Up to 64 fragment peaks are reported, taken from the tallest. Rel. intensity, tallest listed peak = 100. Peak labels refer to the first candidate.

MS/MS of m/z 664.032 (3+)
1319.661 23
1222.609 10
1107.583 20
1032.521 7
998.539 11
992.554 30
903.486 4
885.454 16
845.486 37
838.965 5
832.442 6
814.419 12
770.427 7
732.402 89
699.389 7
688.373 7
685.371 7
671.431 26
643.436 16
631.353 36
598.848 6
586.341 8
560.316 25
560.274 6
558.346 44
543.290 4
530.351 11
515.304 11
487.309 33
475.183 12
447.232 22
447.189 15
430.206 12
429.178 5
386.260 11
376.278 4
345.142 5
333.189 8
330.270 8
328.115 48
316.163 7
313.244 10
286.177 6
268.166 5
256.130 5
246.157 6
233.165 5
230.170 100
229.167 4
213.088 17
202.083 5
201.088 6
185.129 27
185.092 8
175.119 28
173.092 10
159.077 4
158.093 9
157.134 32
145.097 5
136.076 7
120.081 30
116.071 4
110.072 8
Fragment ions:
y_1 +R 175.119
y_2 +A 246.157
y_3 +S 333.189
y_4 +N 447.232
y_5 +L 560.316
y_6 +A 631.353
y_7 +T 732.402
y_8 +L 845.486
y_9 +F 992.554
y_10 +D 1107.583
y_11 +D 1222.609
y_12 +P 1319.661
y_13++ +K(+229.16) 838.965
y_14++ +E 903.486
b_2 +IA 185.129
b_4 +EK(+229.16) 671.431
b_7 +PDD 998.539
y_1-NH3 158.093
y_3-NH3 316.163
y_4-NH3 430.206
y_5-NH3 543.290
a_2 157.134
a_3 286.177
a_4 643.436
int. TA-CO 145.097
int. SA 159.077
int. TA 173.092
int. PD-CO 185.092
int. AE 201.088
int. NS 202.083
int. PD 213.088
int. PDD 328.115
int. PDDF 475.183
int. EK(+229.16) 487.309
int. AEK(+229.16) 558.346
int. K(+229.16)PDD 685.371
int. EK(+229.16)PD 699.389
Imm-F 120.081
whole tag 230.170
Possible peptides:
#1 IAEK(+229.16)PDDFLTALNSAR: 99%
Formula: C85[13C]4H145N22[15N]O28 | Theoretical neutral mass: 1989.0734 Da | Matched intensity: 81% | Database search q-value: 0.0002 | Source protein: GM14617p (Mccc1, Q9V9T5) | Location: 195-210 | Neutral mass: 1989.074 Da

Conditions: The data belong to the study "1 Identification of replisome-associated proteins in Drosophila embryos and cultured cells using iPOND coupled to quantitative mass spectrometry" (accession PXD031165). Sampled organism(s): Drosophila melanogaster. Peptides were produced with trypsin as the protease. The spectra were recorded with HCD fragmentation.